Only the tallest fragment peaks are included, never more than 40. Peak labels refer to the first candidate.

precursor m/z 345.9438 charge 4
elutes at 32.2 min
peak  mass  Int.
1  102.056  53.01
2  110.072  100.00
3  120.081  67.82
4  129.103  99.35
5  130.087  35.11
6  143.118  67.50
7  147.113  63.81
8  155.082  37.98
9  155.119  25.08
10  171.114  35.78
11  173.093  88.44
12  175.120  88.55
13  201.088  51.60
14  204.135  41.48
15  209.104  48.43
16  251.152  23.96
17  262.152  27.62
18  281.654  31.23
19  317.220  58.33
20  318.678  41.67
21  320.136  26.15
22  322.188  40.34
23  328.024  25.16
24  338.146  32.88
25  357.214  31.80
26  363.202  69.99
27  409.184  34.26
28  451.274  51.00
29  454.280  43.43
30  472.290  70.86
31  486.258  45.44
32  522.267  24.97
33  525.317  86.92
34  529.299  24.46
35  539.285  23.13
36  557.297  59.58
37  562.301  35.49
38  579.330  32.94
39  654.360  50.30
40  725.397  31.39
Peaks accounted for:
y1 +K 147.113
y2 +G 204.135
y3 +L 317.220
y4 +H 454.280
y5 +A 525.317
y6 +E 654.360
y7 +A 725.397
y7(2+) 363.202
b3 +KLD 357.214
b4 +E 486.258
b5 +A 557.297
y1-H2O 129.103
y1-NH3 130.087
y6-H2O(2+) 318.678
b5-H2O 539.285
a5 529.299
internal AV-CO 143.118
internal AV 171.114
internal EA-CO 173.093
internal EA 201.088
internal AH 209.104
internal HL 251.152
internal EAH-H2O 320.136
internal AHL 322.188
internal EAH 338.146
internal AEAH 409.184
imm(E) 102.056
imm(H) 110.072
Leading candidate: KLDEAVAEAHLGK
Estimated confidence: 99%
Other candidates: none
Theoretical neutral mass: 1379.7409 Da; Error: +3.8 ppm; Bonds covered: 10 of 12; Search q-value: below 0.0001; Species: Homo sapiens; Measured neutral mass: 1379.746 Da

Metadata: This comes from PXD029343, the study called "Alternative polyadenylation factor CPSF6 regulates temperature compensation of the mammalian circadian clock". Organism(s): Homo sapiens. Conditions of this sample: strain: U-2 OS; material: cells. Digestion enzyme: trypsin. Instrument and fragmentation method: Q Exactive HF, HCD.